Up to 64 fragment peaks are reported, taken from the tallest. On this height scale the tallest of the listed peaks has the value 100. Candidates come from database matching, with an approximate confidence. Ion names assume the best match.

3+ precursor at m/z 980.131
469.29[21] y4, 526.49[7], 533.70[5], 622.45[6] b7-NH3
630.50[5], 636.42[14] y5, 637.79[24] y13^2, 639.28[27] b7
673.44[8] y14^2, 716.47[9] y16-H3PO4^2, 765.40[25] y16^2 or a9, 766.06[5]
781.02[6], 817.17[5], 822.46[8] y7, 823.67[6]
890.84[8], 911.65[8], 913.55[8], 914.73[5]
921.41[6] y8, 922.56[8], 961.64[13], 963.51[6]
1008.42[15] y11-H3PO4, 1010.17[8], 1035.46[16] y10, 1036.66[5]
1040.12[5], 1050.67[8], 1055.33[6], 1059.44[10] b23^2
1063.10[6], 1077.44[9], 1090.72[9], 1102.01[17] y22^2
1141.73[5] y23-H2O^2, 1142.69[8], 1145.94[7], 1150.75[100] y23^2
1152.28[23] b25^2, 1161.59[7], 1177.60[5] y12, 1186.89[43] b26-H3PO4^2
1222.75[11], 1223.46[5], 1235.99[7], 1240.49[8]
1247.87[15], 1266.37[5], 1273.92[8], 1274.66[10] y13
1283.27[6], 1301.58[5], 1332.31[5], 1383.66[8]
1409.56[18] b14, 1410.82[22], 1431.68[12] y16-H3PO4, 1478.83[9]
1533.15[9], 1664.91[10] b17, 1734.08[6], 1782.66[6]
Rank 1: LGLQAGVPGTEEEQPSAPAAGGVDAS[+79.9663]PPQK (confidence 90%)
Modifications: phosphorylation on S26; Calculated monoisotopic mass: 2937.3757 Da; Bond coverage: 11 of 29; Measured neutral mass: 2937.371 Da

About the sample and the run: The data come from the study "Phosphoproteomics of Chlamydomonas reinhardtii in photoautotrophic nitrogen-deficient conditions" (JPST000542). Phosphopeptide-enriched digests of Chlamydomonas cells analysed by LC-MS/MS on an LTQ Orbitrap. Sample details: organism: Chlamydomonas reinhardtii; material: cells; genotype: wild type; medium: photoautotrophic, nitrogen-deficient, air with 5% CO2. Enzyme used for proteolysis: trypsin. Instrument: LTQ Orbitrap. Fragment masses are of low resolution, good to about 0.5 m/z.